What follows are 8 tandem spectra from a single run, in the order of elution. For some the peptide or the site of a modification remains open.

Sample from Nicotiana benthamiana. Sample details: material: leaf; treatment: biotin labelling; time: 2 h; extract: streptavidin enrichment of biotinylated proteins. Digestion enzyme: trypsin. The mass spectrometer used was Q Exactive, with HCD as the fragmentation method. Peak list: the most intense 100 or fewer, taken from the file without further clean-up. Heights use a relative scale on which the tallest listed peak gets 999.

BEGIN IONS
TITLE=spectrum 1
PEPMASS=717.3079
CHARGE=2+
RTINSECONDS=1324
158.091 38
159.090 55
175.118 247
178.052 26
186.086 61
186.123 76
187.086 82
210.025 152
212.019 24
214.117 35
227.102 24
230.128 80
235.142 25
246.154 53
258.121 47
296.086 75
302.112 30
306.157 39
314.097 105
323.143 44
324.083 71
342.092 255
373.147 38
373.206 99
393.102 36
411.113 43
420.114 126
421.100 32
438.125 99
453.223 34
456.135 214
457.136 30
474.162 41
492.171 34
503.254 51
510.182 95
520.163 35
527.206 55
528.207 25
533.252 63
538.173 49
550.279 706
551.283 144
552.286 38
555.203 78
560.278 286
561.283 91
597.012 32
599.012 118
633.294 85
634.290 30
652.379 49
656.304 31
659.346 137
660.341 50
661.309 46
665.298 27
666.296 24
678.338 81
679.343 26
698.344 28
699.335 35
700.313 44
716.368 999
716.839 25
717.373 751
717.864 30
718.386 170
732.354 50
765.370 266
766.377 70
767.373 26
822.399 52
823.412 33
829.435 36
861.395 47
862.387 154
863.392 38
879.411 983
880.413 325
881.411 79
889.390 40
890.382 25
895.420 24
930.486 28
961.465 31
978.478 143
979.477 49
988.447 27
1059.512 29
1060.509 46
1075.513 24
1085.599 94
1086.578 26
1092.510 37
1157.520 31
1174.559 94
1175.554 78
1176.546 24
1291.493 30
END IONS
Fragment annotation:
158.091,y1-17
175.118,y1
186.123,internal NV-28
214.117,internal NV
306.157,y2
314.097,a3
324.083,b3-18
342.092,b3
438.125,b4-18
453.223,y3
456.135,b4
457.136,b4 M+1
527.206,a5
528.207,a5 M+1
533.252,y4-17
538.173,b5-17
550.279,y4
551.283,y4 M+1
552.286,y4 M+2
555.203,b5
661.309,y5-17
678.338,y5
679.343,y5 M+1
765.370,y6
766.377,y6 M+1
861.395,y7-18
862.387,y7-17
863.392,y7-17 M+1
879.411,y7
880.413,y7 M+1
881.411,y7 M+2
978.478,y8
979.477,y8 M+1
Rank 1: D(-h2o)DENVNSQPFMR (prob. 40%) or DD(-h2o)ENVNSQPFMR (prob. 40%) or DDE(-h2o)NVNSQPFMR (prob. 10%)
Localization is not certain.

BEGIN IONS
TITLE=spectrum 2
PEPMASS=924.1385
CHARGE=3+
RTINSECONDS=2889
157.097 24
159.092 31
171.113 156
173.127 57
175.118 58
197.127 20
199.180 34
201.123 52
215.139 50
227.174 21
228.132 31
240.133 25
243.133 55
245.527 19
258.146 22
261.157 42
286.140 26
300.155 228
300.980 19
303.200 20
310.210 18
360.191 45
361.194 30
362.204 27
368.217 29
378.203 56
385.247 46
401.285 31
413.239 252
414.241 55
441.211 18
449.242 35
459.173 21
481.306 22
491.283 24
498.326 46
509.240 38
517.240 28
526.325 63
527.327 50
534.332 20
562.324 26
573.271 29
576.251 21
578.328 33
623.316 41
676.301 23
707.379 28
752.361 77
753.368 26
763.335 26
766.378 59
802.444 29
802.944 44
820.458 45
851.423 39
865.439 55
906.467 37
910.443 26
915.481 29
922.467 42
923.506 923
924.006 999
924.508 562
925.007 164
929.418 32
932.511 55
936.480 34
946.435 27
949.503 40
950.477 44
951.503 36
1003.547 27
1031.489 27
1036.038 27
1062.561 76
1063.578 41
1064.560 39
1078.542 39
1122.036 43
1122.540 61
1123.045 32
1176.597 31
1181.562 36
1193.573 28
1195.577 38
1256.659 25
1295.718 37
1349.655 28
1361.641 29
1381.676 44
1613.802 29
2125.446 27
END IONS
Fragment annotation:
171.113,b2
228.132,internal AVG
261.157,y2
300.155,b3
362.204,y3
385.247,a4
413.239,b4
414.241,b4 M+1
449.242,internal FTSL
498.326,a5
509.240,y4
526.325,b5
527.327,b5 M+1
752.361,y7
753.368,y7 M+1
851.423,y8
922.467,y9
1122.036,y21^2+
1122.540,y21^2+ M+1
1123.045,y21^2+ M+2
1181.562,y11
1349.655,y13-18
Rank 1: GLELIPSENFTSLSVMQAVGSVM(ox)TNK isolated at M+2 (prob. 90%)
Mods: oxidation on M23
Chemical formula: C119H198N30O41S2
Matched intensity: 23%
Bond coverage: 11 of 25
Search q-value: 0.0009

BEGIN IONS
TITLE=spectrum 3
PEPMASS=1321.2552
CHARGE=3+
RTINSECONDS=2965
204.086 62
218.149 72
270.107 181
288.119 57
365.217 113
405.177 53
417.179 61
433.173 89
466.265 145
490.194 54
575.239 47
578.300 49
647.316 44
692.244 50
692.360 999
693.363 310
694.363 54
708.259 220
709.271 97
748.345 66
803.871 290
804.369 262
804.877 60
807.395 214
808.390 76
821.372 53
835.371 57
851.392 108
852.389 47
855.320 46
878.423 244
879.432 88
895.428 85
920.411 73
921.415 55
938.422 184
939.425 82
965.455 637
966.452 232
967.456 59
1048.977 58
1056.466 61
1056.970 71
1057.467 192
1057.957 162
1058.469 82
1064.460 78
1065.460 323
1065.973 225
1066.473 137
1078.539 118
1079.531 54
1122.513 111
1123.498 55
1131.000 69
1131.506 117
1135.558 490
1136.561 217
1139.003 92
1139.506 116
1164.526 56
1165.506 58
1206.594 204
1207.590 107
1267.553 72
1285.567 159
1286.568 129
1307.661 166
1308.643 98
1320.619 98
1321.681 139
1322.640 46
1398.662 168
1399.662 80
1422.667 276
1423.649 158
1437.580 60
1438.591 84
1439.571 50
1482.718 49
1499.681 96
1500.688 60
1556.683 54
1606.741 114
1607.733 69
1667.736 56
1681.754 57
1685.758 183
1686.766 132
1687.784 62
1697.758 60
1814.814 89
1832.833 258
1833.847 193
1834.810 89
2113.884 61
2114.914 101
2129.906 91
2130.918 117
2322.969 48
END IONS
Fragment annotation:
218.149,y2
270.107,internal PGD
288.119,internal TGE
365.217,y3
417.179,internal FPGD
433.173,internal PGDY
466.265,y4
490.194,internal PGDYG
578.300,b5
647.316,b6-18
692.360,y6
693.363,y6 M+1
694.363,y6 M+2
708.259,internal PGDYGW(diox)
807.395,y7
851.392,b8
852.389,b8 M+1
878.423,y8
879.432,y8 M+1
920.411,b9-18
921.415,b9-18 M+1
938.422,b9
939.425,b9 M+1
965.455,y9
966.452,y9 M+1
967.456,y9 M+2
1056.466,y20-18^2+
1056.970,y20-18^2+ M+1
1065.460,y20^2+
1078.539,y10
1122.513,b11
1135.558,y11
1136.561,y11 M+1
1139.003,y21^2+
1139.506,y21^2+ M+1
1206.594,y12
1207.590,y12 M+1
1267.553,b12-18
1285.567,b12
1286.568,b12 M+1
1307.661,y13
1398.662,b13
1399.662,b13 M+1
1422.667,y14
1499.681,b14
1500.688,b14 M+1
1667.736,b16-18
1685.758,b16
1686.766,b16 M+1
1697.758,y16
1814.814,y34^2+
1832.833,b17
1833.847,b17 M+1
1834.810,y35-17^2+
2129.906,y20
2130.918,y20 M+1
Rank 1: YLGPFSGESPSYLTGEFPGDYGW(diox)DTAGLSADPETFAK (prob. 85%) or none of these (prob. 15%)
Mods: dioxidation on W23
Chemical formula: C181H249N39O62
Matched intensity: 69%
Bond coverage: 23 of 36
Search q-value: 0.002

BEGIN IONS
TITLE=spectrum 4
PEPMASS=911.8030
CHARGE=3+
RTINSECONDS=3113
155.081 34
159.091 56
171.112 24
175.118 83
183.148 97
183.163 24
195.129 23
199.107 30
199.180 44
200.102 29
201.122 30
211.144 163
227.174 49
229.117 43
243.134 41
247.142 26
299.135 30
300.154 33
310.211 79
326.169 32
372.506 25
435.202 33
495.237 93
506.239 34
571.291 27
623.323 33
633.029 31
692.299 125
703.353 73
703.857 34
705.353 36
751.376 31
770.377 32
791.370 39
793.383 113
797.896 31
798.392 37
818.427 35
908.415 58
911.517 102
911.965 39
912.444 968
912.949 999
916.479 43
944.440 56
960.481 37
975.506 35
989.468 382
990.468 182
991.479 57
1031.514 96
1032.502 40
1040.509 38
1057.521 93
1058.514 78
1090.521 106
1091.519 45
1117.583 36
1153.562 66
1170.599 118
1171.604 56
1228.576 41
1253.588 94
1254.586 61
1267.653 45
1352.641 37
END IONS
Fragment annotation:
171.112,internal TP-28
183.148,internal LP-28
199.107,internal TP
199.180,a2
201.122,internal TV
211.144,internal LP
227.174,b2
229.117,internal VE
243.134,internal EL
300.154,internal TPT
310.211,internal PIV
435.202,y3
495.237,y9^2+
506.239,y4
692.299,y6
791.370,y7
944.440,b8
989.468,y9
990.468,y9 M+1
991.479,y9 M+2
1040.509,b9-17
1057.521,b9
1090.521,y10
1091.519,y10 M+1
1153.562,b10-17
1170.599,b10
1171.604,b10 M+1
1253.588,y11
1254.586,y11 M+1
1267.653,b11
1352.641,y12
Rank 1: LLMDNVEELLPIVYTPTVGEAC(cam)QK isolated at M+1 (prob. 99%)
Mods: carbamidomethylation on C22
Chemical formula: C121H198N28O39S2
Matched intensity: 41%
Bond coverage: 13 of 23
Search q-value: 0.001

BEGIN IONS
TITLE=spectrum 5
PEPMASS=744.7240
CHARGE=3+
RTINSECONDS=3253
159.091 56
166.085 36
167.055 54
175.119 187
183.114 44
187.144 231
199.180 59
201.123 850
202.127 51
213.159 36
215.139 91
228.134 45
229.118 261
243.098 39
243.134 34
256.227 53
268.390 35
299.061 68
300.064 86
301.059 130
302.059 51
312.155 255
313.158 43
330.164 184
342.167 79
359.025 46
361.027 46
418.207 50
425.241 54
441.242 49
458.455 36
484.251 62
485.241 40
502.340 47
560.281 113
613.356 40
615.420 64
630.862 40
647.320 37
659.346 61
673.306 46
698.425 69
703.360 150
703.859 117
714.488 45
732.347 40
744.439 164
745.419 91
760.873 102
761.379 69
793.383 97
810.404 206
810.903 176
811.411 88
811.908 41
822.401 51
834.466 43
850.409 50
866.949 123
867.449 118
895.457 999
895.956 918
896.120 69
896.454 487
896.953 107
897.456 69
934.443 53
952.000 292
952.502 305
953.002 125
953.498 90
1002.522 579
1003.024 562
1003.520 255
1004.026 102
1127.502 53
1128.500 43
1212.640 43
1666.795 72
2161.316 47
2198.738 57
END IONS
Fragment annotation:
175.119,y1
187.144,internal IT-28
201.123,a2
202.127,a2 M+1
213.159,internal LV
215.139,internal IT
229.118,b2
312.155,b3-18
313.158,b3-18 M+1
330.164,b3
418.207,y3
425.241,b4-18
613.356,b6
703.360,y11^2+
703.859,y11^2+ M+1
760.873,y12^2+
761.379,y12^2+ M+1
793.383,y6
810.404,y13^2+
810.903,y13^2+ M+1
811.411,y13^2+ M+2
811.908,y13^2+ M+3
866.949,y14^2+
867.449,y14^2+ M+1
895.457,y15^2+
895.956,y15^2+ M+1
896.454,y15^2+ M+2
896.953,y15^2+ M+3
952.000,y16^2+
952.502,y16^2+ M+1
953.002,y16^2+ M+2
953.498,y16^2+ M+3
1002.522,y17^2+
1003.024,y17^2+ M+1
1003.520,y17^2+ M+2
1004.026,y17^2+ M+3
Rank 1: DITLGLVDLLRDDFVEQDR (prob. 75%) or none of these (prob. 25%)

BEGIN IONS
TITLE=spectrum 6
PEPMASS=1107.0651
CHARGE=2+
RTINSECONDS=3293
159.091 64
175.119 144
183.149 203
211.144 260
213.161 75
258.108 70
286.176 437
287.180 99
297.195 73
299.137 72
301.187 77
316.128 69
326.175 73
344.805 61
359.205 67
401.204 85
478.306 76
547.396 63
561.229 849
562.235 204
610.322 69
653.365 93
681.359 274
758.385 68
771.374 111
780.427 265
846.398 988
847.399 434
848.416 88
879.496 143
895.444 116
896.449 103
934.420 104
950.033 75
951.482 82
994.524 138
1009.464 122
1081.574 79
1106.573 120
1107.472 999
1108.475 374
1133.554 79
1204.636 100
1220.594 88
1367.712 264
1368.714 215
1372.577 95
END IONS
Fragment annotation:
183.149,internal PL-28
211.144,internal PL
286.176,y3
287.180,y3 M+1
299.137,internal PGGS
401.204,y4
561.229,internal PGGSFD
562.235,internal PGGSFD M+1
653.365,a8
681.359,b8
780.427,b9
846.398,y9
847.399,y9 M+1
879.496,b10
994.524,b11
1009.464,y10
1367.712,b14
1368.714,b14 M+1
Rank 1: VAGGPLGEVVDPLYPGGSFDPLG (prob. 90%)
Mods: none
Chemical formula: C102H153N23O32
Matched intensity: 58%
Bond coverage: 8 of 22
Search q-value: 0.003

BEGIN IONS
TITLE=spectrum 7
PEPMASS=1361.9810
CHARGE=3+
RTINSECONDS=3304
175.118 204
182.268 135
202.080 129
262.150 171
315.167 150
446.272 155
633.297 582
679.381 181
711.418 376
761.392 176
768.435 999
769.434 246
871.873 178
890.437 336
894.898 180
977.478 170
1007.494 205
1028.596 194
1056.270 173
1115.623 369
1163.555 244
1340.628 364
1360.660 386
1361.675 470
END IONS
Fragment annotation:
175.118,y1
446.272,y4
711.418,y7
768.435,y8
769.434,y8 M+1
1028.596,y10
1115.623,y11
1340.628,y25^2+
Rank 1: SGSQAIHPGYGFLSESADFAQLC(cam)EDEGLSFIGPPASAIR isolated at M+2 (prob. 55%) or none of these (prob. 45%)

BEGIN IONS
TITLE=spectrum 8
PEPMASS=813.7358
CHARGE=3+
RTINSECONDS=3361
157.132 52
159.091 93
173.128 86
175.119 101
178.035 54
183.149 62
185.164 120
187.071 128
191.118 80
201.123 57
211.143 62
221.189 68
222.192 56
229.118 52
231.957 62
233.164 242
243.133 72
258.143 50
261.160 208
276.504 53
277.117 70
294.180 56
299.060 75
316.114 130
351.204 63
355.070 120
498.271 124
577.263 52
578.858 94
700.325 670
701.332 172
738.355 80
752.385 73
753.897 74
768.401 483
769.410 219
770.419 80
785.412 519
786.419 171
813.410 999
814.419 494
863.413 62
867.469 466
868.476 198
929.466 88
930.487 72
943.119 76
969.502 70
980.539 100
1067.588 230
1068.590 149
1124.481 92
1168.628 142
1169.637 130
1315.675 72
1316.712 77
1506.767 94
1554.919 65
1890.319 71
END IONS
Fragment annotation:
233.164,a2
261.160,b2
294.180,y2
316.114,internal EEG
351.204,y3
498.271,y4
768.401,y7
769.410,y7 M+1
770.419,y7 M+2
863.413,b8
867.469,y8
868.476,y8 M+1
980.539,y9
1067.588,y10
1068.590,y10 M+1
1124.481,b10
1168.628,y11
1169.637,y11 M+1
1315.675,y12
Rank 1: LFEEGSVTNM(ox)FTSIVGNVFGFK (prob. 99%)
Mods: oxidation on M10
Chemical formula: C112H167N25O34S
Matched intensity: 37%
Bond coverage: 11 of 21
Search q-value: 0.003